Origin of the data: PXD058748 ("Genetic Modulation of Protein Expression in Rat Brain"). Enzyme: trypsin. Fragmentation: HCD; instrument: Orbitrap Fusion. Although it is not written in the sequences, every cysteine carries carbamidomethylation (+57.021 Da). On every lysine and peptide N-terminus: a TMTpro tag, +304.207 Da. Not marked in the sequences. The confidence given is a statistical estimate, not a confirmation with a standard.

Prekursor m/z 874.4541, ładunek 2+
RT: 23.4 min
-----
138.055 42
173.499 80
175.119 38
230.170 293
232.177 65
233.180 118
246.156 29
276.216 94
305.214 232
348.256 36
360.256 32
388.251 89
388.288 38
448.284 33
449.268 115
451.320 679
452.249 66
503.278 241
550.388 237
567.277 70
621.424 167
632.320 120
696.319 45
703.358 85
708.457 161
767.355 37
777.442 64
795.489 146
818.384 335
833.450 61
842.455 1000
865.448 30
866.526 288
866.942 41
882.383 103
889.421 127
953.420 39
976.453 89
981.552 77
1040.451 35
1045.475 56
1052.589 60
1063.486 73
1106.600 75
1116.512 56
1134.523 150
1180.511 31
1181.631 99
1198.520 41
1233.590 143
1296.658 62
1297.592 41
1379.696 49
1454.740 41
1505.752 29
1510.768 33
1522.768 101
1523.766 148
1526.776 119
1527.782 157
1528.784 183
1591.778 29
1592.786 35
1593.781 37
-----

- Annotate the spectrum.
  451.320 → y1 +K
550.388 → y2 +V
621.424 → y3 +A
708.457 → y4 +S
795.489 → y5 +S
866.526 → y6 +A
981.552 → y7 +D
1052.589 → y8 +A
1181.631 → y9 +E
1296.658 → y10 +D
452.249 → b1 +M[+15.9949]
567.277 → b2 +D
696.319 → b3 +E
767.355 → b4 +A
882.383 → b5 +D
953.420 → b6 +A
1040.451 → b7 +S
1198.520 → b9 +SA
1297.592 → b10 +V
503.278 → b2-64
632.320 → b3-64
703.358 → b4-64
818.384 → b5-64
889.421 → b6-64
976.453 → b7-64
1063.486 → b8-64
1134.523 → b9-64
1180.511 → b9-18
1233.590 → b10-64
842.455 → precursor-64^2
865.448 → precursor-18^2
305.214 → tag ion

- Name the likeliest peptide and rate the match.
  M[+15.9949]DEADASSAVK - 99%

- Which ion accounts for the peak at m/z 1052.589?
  Ion y8 is the peak at m/z 1052.589: the last 8 residues (ADASSAVK), charge 1+.

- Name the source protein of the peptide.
  TAR DNA-binding protein 43 (Tardbp, A0A8I6GLU8), residues 85 to 95.

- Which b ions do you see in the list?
  b1, b2, b3, b4, b5, b6, b7, b9 and b10.

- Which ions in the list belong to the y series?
  y1, y2, y3, y4, y5, y6, y7, y8, y9 and y10.